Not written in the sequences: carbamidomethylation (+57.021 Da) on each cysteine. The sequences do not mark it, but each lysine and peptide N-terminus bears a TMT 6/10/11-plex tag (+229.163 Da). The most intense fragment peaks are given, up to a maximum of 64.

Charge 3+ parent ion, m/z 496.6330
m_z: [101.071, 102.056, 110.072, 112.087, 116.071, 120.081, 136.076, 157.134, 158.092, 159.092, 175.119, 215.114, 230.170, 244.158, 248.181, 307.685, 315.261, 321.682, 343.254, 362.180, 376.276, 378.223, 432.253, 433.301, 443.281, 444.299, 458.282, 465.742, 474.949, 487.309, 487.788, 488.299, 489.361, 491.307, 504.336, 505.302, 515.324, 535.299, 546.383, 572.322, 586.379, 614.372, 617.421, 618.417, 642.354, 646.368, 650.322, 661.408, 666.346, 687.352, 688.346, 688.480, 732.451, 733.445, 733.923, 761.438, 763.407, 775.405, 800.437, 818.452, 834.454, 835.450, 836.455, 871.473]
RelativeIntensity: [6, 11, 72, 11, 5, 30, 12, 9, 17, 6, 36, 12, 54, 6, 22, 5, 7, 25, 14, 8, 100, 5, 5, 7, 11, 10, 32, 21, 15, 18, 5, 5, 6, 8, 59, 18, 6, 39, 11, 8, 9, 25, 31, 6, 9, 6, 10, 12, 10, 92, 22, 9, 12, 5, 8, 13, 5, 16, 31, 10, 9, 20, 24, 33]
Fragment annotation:
376.276  y1+ +K
504.336  y2+ +Q
617.421  y3+ +L
443.281  b2+ +NV
572.322  b3+ +E
687.352  b4+ +D
800.437  b5+ +I
871.473  b6+ +A
487.309  y2-NH3+
244.158  y2-NH3++
101.071  immonium Q
102.056  immonium E
230.170  whole tag
Leading candidate: NVEDIALQK (confidence 99%)
PTMs: only the fixed ones; Chemical formula: C60[13C]8H116N14[15N]2O20; Calculated mass: 1486.8761 Da; Error: +0.7 ppm; Explained intensity: 39%; From protein: Dystonin (Dst, A0A8I6B4H4); Location: 1177-1185; Species: Rattus norvegicus; Neutral mass: 1486.877 Da; Residues the ladder does not order: N1-V2

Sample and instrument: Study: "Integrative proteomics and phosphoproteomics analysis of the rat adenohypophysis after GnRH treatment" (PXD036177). Organism of origin: Rattus norvegicus. Conditions of this sample: material: adenohypophysis; multiplexed conditions: negative control and GnRH (gonadorelin) treated. Peptides were generated by digestion with trypsin. Instrument and fragmentation method: Q Exactive HF, HCD.